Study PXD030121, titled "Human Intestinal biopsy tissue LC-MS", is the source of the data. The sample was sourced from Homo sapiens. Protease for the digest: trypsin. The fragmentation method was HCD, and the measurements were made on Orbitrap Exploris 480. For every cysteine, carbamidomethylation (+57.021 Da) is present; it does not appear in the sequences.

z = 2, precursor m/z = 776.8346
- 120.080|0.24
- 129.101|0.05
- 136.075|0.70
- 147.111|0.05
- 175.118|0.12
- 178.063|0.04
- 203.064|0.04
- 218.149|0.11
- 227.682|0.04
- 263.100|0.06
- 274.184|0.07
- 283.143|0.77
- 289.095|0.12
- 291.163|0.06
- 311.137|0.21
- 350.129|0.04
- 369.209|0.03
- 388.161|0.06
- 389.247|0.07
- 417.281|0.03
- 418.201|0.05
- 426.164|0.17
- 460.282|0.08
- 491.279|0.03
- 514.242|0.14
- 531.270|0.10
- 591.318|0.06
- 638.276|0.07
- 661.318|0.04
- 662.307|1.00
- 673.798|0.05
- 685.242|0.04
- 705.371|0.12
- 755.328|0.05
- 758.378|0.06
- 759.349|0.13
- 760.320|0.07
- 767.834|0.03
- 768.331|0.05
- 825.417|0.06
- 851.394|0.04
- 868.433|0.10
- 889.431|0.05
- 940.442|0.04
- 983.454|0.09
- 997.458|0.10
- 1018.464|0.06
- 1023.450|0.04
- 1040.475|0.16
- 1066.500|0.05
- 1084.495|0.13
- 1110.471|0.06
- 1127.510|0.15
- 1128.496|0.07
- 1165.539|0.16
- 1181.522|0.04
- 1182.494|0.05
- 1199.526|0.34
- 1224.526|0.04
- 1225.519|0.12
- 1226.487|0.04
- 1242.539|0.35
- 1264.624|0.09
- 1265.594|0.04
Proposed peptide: YFDSGDYNMAK(+43.01)AK (0.90)
Modifications: carbamylation on K11
Chemical formula: C68H97N17O23S
Cleavages seen: 11 of 12
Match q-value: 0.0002
Measured neutral mass: 1551.655 Da
Order not shown by the fragments: Y1-F2
Identified fragments: y1 = 147.111; y2 = 218.149; y3 = 389.247; y4 = 460.282; y5 = 591.318; y6 = 705.371; y7 = 868.433; y8 = 983.454; y9 = 1040.475; y10 = 1127.510; y11 = 1242.539; b2 = 311.137; b3 = 426.164; b6 = 685.242; y1-H2O = 129.101; y7-NH3 = 851.394; y9-NH3 = 1023.450; y10-NH3 = 1110.471; y11-H2O = 1224.526; y11-NH3 = 1225.519; a2 = 283.143; p-H2O^2+ = 767.834; p-NH3^2+ = 768.331; int. DS = 203.064; int. FD = 263.100; imm F = 120.080; imm Y = 136.075